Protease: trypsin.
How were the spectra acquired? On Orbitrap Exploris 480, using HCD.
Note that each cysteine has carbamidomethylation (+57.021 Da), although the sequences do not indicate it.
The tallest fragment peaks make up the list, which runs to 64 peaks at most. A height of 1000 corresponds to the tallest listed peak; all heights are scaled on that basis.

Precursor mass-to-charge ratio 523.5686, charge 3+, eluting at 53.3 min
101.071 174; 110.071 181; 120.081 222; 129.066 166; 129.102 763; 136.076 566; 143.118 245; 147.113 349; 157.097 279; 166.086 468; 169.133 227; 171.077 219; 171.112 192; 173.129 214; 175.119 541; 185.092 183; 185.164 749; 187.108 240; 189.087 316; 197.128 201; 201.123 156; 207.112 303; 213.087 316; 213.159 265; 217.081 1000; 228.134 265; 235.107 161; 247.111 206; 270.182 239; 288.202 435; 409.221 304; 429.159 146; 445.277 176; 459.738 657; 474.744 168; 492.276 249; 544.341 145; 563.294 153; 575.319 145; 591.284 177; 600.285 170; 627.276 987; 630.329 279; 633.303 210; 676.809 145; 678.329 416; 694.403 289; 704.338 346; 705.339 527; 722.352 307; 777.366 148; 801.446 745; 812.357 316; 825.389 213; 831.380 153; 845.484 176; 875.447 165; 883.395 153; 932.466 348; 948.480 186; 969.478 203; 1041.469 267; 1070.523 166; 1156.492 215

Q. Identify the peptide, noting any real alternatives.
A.
1. TDVPDTDFDACGKK (99%)

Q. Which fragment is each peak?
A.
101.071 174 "?"; 110.071 181 "?"; 120.081 222 "imm(F)"; 129.066 166 "?"; 129.102 763 "y1-H2O"; 136.076 566 "?"; 143.118 245 "?"; 147.113 349 "y1"; 157.097 279 "?"; 166.086 468 "?"; 169.133 227 "?"; 171.077 219 "?"; 171.112 192 "?"; 173.129 214 "?"; 175.119 541 "?"; 185.092 183 "?"; 185.164 749 "?"; 187.108 240 "?"; 189.087 316 "a2"; 197.128 201 "?"; 201.123 156 "?"; 207.112 303 "?"; 213.087 316 "?"; 213.159 265 "?"; 217.081 1000 "b2"; 228.134 265 "?"; 235.107 161 "?"; 247.111 206 "?"; 270.182 239 "?"; 288.202 435 "?"; 409.221 304 "?"; 429.159 146 "internal-PDTD"; 445.277 176 "?"; 459.738 657 "?"; 474.744 168 "?"; 492.276 249 "?"; 544.341 145 "?"; 563.294 153 "y5"; 575.319 145 "?"; 591.284 177 "?"; 600.285 170 "?"; 627.276 987 "y11++"; 630.329 279 "?"; 633.303 210 "?"; 676.809 145 "y12++"; 678.329 416 "y6"; 694.403 289 "?"; 704.338 346 "?"; 705.339 527 "?"; 722.352 307 "?"; 777.366 148 "?"; 801.446 745 "?"; 812.357 316 "?"; 825.389 213 "y7"; 831.380 153 "?"; 845.484 176 "?"; 875.447 165 "?"; 883.395 153 "?"; 932.466 348 "?"; 948.480 186 "?"; 969.478 203 "?"; 1041.469 267 "y9"; 1070.523 166 "?"; 1156.492 215 "y10"
Probable co-eluting peptide: VM(ox)EQVGAGIK [z=2] - b2 at 247.111; y5 at 445.277; y6 at 544.341; y8 at 801.446; y9 at 948.480